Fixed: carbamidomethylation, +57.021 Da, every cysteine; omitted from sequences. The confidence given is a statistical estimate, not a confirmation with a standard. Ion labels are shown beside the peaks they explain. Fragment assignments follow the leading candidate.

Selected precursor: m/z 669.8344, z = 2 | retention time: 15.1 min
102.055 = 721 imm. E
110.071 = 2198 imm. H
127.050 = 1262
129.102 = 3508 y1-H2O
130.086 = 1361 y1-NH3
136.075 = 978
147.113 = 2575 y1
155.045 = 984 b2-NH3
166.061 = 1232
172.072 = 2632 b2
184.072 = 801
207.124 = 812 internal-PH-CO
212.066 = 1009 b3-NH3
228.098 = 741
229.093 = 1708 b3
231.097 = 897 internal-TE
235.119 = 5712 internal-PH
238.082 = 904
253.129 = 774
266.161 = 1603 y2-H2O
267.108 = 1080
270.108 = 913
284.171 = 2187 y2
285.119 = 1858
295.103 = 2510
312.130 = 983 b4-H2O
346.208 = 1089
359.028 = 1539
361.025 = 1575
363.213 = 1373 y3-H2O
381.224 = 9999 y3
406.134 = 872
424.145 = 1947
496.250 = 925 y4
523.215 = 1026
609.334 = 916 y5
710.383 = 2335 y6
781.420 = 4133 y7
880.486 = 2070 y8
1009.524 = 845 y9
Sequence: GNGTEVATLDPHK
Estimated confidence: 99%
Runners-up: -
Calculated monoisotopic mass: 1337.6575 Da | Precursor error: -2.5 ppm | Cleavages seen: 11 of 12 | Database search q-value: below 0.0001 | Protein: Oligopeptide transport system permease protein B (oppA, B6EH49) | Location: 56-68 | Measured neutral mass: 1337.654 Da

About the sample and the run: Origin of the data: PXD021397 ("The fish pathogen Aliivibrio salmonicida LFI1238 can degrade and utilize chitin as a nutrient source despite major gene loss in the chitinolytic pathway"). The sample originates from Aliivibrio salmonicida LFI1238. Sample details: strain: LFI1238; medium: minimal medium with 1% beta-chitin as sole carbon source; time: mid-exponential phase. Cleaved with trypsin. Precursors were fragmented using HCD; instrument: Q Exactive.